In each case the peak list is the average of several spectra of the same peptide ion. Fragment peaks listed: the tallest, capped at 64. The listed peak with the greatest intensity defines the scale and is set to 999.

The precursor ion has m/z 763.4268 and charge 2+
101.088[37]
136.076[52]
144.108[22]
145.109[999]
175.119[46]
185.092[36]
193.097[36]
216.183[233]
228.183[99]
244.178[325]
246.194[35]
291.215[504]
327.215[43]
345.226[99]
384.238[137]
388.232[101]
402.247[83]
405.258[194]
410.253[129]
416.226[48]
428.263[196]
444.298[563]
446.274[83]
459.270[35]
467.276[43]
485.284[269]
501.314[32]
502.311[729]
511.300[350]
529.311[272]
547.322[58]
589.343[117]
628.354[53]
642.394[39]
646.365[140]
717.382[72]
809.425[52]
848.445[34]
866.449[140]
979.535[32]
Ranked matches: {"(+144.10)-VTTTIGYGSPNK(+144.10)": "near certain"}
Chemical formula: C62[13C]6H112N16[15N]2O21
Intensity explained: 73%
Bond coverage: 11 of 11
Residues the ladder does not order: none
Peak identities:
- 136.076: imm(Y)
- 145.109: whole tag
- 185.092: int(SP)
- 216.183: a1
- 244.178: b1
- 291.215: y1
- 327.215: b2-H2O
- 345.226: b2
- 388.232: y2-NH3
- 405.258: y2
- 428.263: b3-H2O
- 446.274: b3
- 485.284: y3-NH3
- 502.311: y3
- 529.311: b4-H2O
- 547.322: b4
- 589.343: y4
- 628.354: y5-H2O
- 642.394: b5-H2O
- 646.365: y5
- 809.425: y6
- 848.445: y7-H2O
- 866.449: y7
- 979.535: y8

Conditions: Sample species: Arabidopsis thaliana. The technique used to fragment the peptides was HCD.